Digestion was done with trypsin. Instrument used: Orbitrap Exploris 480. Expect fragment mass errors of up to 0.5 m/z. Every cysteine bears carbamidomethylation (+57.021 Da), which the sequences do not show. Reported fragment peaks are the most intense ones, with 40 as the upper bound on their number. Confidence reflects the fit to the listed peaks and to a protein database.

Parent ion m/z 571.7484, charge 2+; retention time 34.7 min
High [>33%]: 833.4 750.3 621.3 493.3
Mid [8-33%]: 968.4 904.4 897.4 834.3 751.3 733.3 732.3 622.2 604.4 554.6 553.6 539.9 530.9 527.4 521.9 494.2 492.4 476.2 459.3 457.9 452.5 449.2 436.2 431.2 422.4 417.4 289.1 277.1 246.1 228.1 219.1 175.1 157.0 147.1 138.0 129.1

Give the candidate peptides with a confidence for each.
SSAM[+15.9949]EQGFNR
Match probability: 0.99

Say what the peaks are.
a2 (147.1), b2-18 (157.0), b2 or y1 (175.1), b3-18 (228.1), b3 (246.1), y2 (289.1), y3 (436.2), y7^2 (449.2), y4 (493.3), y4 isotope (494.2), y5 (621.3), y5 isotope (622.2), y6-18 (732.3), y6 (750.3), y6 isotope (751.3), y7 (897.4), y8 or b9 (968.4)

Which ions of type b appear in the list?
b3.

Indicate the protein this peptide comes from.
AIG1-type G domain-containing protein (A0A3Q7J1E9), residues 193 to 202.

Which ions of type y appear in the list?
y2, y3, y4, y5, y6 and y7.